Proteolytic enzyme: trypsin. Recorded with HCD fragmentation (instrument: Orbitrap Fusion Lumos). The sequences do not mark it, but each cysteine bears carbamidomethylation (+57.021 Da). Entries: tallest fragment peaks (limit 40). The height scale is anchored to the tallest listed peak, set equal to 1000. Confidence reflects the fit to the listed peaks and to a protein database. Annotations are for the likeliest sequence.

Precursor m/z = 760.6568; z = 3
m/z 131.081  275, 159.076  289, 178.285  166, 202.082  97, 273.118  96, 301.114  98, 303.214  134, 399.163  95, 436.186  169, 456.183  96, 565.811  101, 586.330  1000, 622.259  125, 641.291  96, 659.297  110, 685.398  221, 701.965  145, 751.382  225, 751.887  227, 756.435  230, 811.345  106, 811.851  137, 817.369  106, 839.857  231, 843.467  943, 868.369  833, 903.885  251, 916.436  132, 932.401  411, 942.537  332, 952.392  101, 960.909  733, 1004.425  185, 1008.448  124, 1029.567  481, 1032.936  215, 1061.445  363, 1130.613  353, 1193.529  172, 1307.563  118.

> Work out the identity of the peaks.
436.186 y3, 622.259 y4, 1008.448 y7, 1193.529 y9, 1307.563 y10, 811.345 y13++, 839.857 y14++, 868.369 y15++, 903.885 y16++, 932.401 y17++, 960.909 y18++, 1004.425 y19++, 1032.936 y20++, 1061.445 y21++, 159.076 b2, 273.118 b4, 952.392 y18-NH3++, 399.163 b6-H2O, 456.183 b7-H2O, 131.081 a2, 202.082 internal GGS, 301.114 internal GGGE, 811.851 y13++ iso1

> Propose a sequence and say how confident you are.
SAGGSGGAGGGEQNGQEEKWCEK
Confidence in the match: high, 99%

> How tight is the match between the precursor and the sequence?
We calculate m/z 760.6576, so the error is -1.0 ppm.

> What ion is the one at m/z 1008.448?
The ion at m/z 1008.448 is y7, corresponding to the last 7 residues (EEKWCEK), charge 1+.